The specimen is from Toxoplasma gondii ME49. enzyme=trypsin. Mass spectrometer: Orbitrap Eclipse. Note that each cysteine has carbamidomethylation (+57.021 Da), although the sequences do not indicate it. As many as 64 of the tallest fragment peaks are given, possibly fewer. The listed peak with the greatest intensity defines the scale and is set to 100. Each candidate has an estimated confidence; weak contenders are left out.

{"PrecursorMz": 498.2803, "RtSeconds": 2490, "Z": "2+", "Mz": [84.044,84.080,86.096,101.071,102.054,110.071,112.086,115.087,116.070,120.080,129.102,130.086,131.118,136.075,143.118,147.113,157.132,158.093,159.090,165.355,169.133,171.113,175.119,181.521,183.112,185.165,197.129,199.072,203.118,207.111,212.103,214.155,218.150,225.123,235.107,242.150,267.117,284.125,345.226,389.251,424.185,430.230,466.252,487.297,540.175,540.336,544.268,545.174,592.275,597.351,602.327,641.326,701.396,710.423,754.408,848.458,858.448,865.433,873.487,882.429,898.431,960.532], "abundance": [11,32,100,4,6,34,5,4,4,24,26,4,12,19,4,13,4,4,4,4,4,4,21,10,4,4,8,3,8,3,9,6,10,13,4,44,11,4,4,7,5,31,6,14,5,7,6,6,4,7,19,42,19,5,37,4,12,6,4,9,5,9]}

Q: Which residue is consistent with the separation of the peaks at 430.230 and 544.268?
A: The peaks are 114.038 apart, matching asparagine (N) with residue mass 114.043.

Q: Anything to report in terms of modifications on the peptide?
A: No.

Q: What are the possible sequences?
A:
1. IQLPNPDAK (prob. 99%)

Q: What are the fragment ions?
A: 147.113 is y1 | 218.150 is y2 | 430.230 is y4 | 544.268 is y5 | 641.326 is y6 | 754.408 is y7 | 242.150 is b2 | 129.102 is y1-H2O | 130.086 is y1-NH3 | 865.433 is y8-NH3 | 225.123 is b2-NH3 | 214.155 is a2 | 212.103 is internal PN | 284.125 is internal PDA | 424.185 is internal PNPD | 84.044 is Imm-Q-NH3 | 84.080 is Imm-K-NH3 | 86.096 is Imm-L/I | 101.071 is Imm-Q